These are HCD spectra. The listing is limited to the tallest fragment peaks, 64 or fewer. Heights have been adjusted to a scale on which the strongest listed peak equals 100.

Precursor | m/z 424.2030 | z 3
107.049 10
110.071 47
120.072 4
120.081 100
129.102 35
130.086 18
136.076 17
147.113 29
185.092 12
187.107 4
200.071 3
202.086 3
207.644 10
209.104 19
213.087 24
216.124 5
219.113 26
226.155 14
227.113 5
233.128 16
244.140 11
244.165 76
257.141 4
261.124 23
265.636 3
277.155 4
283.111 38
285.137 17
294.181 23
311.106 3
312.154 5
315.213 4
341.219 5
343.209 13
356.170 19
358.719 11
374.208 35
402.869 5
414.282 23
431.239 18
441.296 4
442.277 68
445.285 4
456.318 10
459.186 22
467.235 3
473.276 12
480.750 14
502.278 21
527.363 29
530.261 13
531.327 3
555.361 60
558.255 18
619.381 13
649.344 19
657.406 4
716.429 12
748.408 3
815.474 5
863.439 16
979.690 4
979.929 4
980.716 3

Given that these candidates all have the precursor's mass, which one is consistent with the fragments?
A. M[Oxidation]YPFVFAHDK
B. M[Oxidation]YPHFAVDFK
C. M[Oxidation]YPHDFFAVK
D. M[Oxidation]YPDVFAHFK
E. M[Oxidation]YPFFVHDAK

Answer: D
Tally of matched b and y ions: 4 for A, 5 for B, 4 for C, 10 for D and 4 for E.

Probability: 99%
Matched peaks: 147.113 (y1); 294.181 (y2); 431.239 (y3); 216.124 (y3++); 502.278 (y4); 649.344 (y5); 748.408 (y6); 863.439 (y7); 480.750 (y8++); 311.106 (b2); 129.102 (y1-H2O); 130.086 (y1-NH3); 277.155 (y2-NH3); 459.186 (b4-CH4SO); 558.255 (b5-CH4SO); 283.111 (a2); 402.869 (parent-CH4SO+++); 312.154 (PDV internal); 356.170 (FAH internal); 530.261 (PDVFA internal); 110.071 (imm(H)); 120.081 (imm(F)); 136.076 (imm(Y))